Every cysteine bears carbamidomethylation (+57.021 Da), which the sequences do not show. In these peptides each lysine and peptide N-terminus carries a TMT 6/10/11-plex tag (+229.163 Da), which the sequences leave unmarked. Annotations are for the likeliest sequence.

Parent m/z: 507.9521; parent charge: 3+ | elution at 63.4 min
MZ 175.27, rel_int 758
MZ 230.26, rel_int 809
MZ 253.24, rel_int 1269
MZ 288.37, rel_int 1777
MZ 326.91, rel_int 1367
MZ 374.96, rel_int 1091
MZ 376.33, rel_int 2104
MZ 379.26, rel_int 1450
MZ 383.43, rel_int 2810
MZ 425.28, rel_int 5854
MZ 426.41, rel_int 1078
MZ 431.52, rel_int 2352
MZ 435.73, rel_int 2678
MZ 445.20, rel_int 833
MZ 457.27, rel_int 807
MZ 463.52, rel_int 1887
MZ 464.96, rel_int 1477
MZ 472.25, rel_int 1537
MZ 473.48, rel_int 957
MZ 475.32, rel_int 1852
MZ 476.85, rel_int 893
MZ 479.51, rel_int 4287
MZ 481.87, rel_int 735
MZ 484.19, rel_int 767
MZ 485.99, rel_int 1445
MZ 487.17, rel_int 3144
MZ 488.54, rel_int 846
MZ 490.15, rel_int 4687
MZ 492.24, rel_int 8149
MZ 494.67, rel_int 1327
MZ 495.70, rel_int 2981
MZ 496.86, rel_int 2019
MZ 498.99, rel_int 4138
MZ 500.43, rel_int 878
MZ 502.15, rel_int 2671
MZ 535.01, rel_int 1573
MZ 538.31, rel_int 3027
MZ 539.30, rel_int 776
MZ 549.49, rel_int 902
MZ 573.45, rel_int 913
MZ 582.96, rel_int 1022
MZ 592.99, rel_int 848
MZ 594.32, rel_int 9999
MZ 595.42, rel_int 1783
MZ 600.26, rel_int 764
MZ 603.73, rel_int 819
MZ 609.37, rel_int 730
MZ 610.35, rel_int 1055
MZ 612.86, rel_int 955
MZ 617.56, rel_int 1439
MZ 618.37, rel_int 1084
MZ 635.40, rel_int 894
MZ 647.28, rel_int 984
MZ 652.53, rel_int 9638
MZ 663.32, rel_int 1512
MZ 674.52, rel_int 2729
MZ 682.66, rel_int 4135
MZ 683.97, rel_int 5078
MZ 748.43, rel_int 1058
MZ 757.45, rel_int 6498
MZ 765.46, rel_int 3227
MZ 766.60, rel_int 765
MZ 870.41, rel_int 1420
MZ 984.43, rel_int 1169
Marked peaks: 175.27 [y1] | 288.37 [y2] | 425.28 [y3] | 538.31 [y4] | 652.53 [y5] | 326.91 [y5++] | 765.46 [y6] | 383.43 [y6++] | 464.96 [y7++] | 603.73 [y9++] | 594.32 [b3] | 757.45 [b4] | 870.41 [b5] | 435.73 [b5++] | 984.43 [b6] | 549.49 [b7++] | 674.52 [b9++] | 502.15 [p-H2O+++] | 426.41 [y3 M+1] | 539.30 [y4 M+1] | 595.42 [b3 M+1] | 766.60 [y6 M+1]
Best hit: SNYYLNIHLR
Probability correct: 99%
Alternative assignments: -
Modified residues: only the fixed ones; Matched intensity: 45%; Backbone bonds with an ion: 8 of 9; From protein: Zinc finger protein 217 (ZNF217, O75362); Protein positions: 482-491; Taxon: Homo sapiens

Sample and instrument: Organism of origin: Homo sapiens. Paired high grade serous ovarian cancer cell lines taken from three patients before and after acquiring platinum resistance were treated with carboplatin (8 and 24 hours) or vehicle, in biological triplicate, and profiled by multiomics to find pathways linked to resistance. These runs are the acetylome of the cell lines, multiplexed as six TMT-10plex groups, each with a pooled bridge channel. Sample details: material: cells; health: high grade serous ovarian cancer; extract: acetyl-lysine peptide enrichment (acetylome); multiplexed conditions: cell line pairs (platinum-sensitive and resistant), carboplatin 8 h, 24 h or vehicle, plus bridge channel. The proteins underwent trypsin digestion. These are CID spectra acquired on Orbitrap Fusion. Fragments were measured at unit resolution, so match them within 0.5 m/z.